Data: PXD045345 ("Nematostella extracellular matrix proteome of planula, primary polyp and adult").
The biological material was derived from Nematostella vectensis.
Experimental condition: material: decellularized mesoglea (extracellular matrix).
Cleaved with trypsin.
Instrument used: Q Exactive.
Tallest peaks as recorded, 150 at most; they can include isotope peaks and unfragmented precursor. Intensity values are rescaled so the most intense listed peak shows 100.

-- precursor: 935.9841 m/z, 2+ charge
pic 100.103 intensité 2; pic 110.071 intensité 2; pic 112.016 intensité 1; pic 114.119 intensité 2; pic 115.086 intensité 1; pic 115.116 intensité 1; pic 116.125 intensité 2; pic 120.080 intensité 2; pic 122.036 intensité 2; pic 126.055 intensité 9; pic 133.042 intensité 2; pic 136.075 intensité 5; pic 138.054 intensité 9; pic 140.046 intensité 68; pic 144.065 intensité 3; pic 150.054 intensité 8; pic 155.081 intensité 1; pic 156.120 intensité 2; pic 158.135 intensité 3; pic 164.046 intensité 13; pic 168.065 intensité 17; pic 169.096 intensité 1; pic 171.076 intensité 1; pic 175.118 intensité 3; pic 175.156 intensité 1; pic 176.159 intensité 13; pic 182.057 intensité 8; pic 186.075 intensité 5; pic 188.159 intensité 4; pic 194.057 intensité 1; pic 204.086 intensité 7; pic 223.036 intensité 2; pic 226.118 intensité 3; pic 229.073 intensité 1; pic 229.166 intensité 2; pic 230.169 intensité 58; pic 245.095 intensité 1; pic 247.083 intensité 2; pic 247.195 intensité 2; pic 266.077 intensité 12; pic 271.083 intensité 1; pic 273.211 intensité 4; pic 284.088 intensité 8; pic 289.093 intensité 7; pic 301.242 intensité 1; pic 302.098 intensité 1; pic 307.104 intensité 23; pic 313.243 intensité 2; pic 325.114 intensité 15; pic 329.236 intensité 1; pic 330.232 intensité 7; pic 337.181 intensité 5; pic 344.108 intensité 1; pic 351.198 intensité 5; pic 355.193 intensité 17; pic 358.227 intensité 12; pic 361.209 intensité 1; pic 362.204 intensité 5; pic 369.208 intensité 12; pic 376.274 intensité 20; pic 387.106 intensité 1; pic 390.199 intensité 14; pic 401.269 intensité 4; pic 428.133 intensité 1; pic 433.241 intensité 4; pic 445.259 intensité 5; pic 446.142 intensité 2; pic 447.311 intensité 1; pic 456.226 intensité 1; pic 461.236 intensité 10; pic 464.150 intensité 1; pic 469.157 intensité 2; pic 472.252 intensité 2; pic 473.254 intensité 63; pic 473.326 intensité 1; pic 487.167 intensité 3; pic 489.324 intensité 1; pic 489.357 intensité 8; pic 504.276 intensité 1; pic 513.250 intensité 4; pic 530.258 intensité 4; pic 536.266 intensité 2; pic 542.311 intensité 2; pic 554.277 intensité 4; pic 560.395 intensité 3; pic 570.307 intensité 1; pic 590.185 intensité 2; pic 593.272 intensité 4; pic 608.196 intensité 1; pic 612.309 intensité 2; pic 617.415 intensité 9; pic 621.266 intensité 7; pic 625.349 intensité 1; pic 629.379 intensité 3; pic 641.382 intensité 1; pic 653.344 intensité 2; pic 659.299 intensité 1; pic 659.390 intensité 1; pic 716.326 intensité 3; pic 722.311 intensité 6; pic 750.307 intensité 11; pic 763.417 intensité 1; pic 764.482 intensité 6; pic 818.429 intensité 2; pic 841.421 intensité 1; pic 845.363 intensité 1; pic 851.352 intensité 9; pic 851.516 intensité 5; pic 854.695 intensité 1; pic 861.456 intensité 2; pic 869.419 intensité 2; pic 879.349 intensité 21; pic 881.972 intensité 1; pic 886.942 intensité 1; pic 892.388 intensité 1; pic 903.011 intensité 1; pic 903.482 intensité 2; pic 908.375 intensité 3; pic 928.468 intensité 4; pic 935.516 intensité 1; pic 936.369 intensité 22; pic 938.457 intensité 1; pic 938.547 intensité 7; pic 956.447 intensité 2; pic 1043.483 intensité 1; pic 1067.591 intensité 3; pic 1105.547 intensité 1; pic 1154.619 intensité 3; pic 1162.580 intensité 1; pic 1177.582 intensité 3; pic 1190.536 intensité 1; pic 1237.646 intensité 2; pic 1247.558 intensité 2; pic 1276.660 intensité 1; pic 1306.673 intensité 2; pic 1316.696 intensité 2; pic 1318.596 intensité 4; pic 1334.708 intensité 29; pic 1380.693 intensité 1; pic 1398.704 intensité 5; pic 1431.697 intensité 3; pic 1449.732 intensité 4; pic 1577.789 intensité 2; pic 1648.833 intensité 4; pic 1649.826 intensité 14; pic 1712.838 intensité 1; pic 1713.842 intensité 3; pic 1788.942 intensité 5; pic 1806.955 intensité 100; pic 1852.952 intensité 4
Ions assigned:
376.274: y1 +K[+229.1629]
489.357: y2 +L
560.395: y3 +A
617.415: y4 +G
764.482: y5 +F
851.516: y6 +S
938.547: y7 +S
1067.591: y8 +E
1154.619: y9 +S
1398.704: y11 +PM[+15.9949]
358.227: b1 +[+229.1629]-Q
473.254: b2 +D
570.307: b3 +P
1334.708: y11-CH4SO
1380.693: y11-H2O
1449.732: y12-CH4SO
456.226: b2-NH3
653.344: b4-CH4SO
869.419: b6-CH4SO
956.447: b7-CH4SO
1043.483: b8-CH4SO
1431.697: b12-CH4SO
330.232: a1
445.259: a2
542.311: a3
120.080: F immonium
230.169: cleaved tag
Top hit: [+229.1629]-QDPM[+15.9949]SESSFGALK[+229.1629], 0.99
Chemical formula: C75[13C]8H133N17[15N]2O27S
Precursor error: -0.6 ppm
Explained intensity: 28%
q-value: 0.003
Order not fixed by the main ion series: none